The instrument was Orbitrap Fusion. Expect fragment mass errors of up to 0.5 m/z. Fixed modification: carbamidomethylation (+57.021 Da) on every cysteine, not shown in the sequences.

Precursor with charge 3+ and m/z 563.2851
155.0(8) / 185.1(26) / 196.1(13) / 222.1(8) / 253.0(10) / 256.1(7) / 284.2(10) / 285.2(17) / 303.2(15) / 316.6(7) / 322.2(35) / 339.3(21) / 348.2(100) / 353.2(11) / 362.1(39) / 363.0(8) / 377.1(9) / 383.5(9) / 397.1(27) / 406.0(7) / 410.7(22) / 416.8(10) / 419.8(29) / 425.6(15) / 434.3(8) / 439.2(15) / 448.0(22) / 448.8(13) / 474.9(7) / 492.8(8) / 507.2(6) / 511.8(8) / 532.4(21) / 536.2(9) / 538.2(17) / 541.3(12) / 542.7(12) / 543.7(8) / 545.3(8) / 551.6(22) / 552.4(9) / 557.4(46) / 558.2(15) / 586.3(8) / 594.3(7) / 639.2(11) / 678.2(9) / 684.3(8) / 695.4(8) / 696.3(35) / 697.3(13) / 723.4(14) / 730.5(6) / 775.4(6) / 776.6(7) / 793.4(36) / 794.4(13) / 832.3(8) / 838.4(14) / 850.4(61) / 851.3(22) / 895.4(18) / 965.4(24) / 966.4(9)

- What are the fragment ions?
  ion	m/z
y1	185.1
y2	322.2
y4	538.2
y5	639.2
y6	696.3
y7	793.4
y7²⁺	397.1
y8	850.4
y8²⁺	425.6
y9	965.4
y10²⁺	551.6
y13²⁺	776.6
b2	303.2
b4	586.3
b5	723.4
b5²⁺	362.1
b6	838.4
b6²⁺	419.8
b7	895.4
y7-H2O	775.4
y8-H2O²⁺	416.8
b2-H2O	285.2
b7-H2O²⁺	439.2
a5	695.4
precursor-H2O³⁺	557.4
y6 iso1	697.3
y7 iso1	794.4
y8 iso1	851.3
y9 iso1	966.4

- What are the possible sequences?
  - K[+8.0142]R[+10.0083]PWHDGPGTSEHR[+10.0083] - 0.99